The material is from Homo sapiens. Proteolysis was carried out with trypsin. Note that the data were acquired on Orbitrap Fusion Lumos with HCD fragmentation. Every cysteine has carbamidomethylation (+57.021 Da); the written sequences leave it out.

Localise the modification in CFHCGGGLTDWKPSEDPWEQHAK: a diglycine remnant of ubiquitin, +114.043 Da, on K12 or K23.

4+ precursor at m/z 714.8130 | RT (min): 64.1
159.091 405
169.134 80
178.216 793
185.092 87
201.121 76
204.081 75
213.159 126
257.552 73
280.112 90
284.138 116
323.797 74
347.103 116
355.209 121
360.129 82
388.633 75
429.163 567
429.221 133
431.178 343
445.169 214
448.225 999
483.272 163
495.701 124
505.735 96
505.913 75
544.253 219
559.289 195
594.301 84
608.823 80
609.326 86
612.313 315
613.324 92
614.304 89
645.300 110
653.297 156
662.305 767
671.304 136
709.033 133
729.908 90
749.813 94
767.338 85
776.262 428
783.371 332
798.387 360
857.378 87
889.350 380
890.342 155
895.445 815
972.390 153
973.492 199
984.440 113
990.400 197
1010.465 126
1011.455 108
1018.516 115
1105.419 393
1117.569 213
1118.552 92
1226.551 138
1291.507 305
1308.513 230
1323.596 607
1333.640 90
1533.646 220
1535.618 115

The site turns out to be K12: CFHCGGGLTDWK(+114.04)PSEDPWEQHAK. Supporting ion data: y7++ at 448.225, y11++ at 662.305 and y7 at 895.445. Fit: K12, not K23.

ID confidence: 99%
Identified fragments:
159.091	Imm-W
185.092	int. PS
201.121	y2-NH3
280.112	a2
284.138	int. PW
355.209	y3
360.129	b6++
388.633	b7++
429.163	int. PSED
445.169	b3
448.225	y7++
483.272	y4
495.701	b9++
505.735	y8++
544.253	int. DWK(+114.04)
594.301	y5-H2O
612.313	y5
645.300	int. TDWK(+114.04)
653.297	y11-H2O++
662.305	y11++
776.262	b7
783.371	y12++
798.387	y6
889.350	b8
895.445	y7
972.390	b9-H2O
984.440	y15++
990.400	b9
1010.465	y8
1105.419	b10
1226.551	y10
1291.507	b11
1323.596	y11
1533.646	b12